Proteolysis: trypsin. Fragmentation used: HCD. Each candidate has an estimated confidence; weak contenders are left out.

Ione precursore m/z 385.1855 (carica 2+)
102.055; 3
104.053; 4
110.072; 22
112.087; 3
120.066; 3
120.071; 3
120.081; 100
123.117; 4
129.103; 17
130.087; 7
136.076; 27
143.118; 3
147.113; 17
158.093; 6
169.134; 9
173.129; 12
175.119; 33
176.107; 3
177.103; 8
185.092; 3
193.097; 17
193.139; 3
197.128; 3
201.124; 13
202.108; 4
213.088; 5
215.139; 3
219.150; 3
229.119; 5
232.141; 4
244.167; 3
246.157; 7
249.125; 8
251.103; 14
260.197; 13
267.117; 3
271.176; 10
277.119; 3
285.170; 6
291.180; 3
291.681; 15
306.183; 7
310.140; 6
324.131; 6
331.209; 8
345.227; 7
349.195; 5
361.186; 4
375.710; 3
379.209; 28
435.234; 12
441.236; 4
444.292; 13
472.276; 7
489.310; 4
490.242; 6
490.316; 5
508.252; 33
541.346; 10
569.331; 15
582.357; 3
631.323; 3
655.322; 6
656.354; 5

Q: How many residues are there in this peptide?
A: Number of residues: 7.

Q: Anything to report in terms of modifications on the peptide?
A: Negative.

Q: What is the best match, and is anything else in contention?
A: GGFEGFR
Chance of being right: 0.95

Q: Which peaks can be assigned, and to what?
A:
175.119,y1
379.209,y3
508.252,y4
655.322,y5
158.093,y1-NH3
490.242,y4-H2O
102.055,immonium E
112.087,immonium R-NH3
120.081,immonium F

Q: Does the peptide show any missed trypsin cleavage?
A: It has none.